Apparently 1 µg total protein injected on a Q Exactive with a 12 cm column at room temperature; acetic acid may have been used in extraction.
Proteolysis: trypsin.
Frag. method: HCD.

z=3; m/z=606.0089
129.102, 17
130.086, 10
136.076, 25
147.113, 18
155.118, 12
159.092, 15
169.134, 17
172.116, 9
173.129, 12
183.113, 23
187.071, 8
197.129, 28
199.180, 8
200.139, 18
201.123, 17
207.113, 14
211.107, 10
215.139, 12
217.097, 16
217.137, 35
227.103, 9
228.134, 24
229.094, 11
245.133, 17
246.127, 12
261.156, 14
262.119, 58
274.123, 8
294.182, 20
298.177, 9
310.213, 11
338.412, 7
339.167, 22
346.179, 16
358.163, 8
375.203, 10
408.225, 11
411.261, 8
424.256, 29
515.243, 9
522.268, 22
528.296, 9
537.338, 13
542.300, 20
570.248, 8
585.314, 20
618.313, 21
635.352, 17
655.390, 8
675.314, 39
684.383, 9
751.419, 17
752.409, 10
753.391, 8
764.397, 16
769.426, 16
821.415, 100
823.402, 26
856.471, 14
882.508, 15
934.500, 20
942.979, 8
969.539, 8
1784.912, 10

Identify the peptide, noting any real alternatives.
MLTPVINLLGEINNFK
Probability correct: 99%

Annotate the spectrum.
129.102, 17 y1-H2O
130.086, 10 y1-NH3
136.076, 25 none
147.113, 18 y1
155.118, 12 none
159.092, 15 none
169.134, 17 none
172.116, 9 none
173.129, 12 none
183.113, 23 none
187.071, 8 none
197.129, 28 none
199.180, 8 none
200.139, 18 none
201.123, 17 none
207.113, 14 none
211.107, 10 none
215.139, 12 none
217.097, 16 none
217.137, 35 a2
227.103, 9 none
228.134, 24 none
229.094, 11 none
245.133, 17 b2
246.127, 12 none
261.156, 14 none
262.119, 58 none
274.123, 8 none
294.182, 20 y2
298.177, 9 TPV internal
310.213, 11 PVI internal
338.412, 7 none
339.167, 22 none
346.179, 16 b3
358.163, 8 none
375.203, 10 none
408.225, 11 y3
411.261, 8 LTPV internal
424.256, 29 PVIN internal
515.243, 9 none
522.268, 22 y4
528.296, 9 none
537.338, 13 PVINL internal
542.300, 20 b5
570.248, 8 none
585.314, 20 none
618.313, 21 none
635.352, 17 y5
655.390, 8 b6
675.314, 39 none
684.383, 9 none
751.419, 17 b7-H2O
752.409, 10 b7-NH3
753.391, 8 none
764.397, 16 y6
769.426, 16 b7
821.415, 100 y7
823.402, 26 none
856.471, 14 none
882.508, 15 b8
934.500, 20 y8
942.979, 8 none
969.539, 8 none
1784.912, 10 none
Likely interfering peptide: FNIIC[+57.0215]LEDLAHEIATVGPHFK [z=4] - 262.119 b2, 375.203 b3, 528.296 y4, 585.314 y5, 684.383 y6, 856.471 y8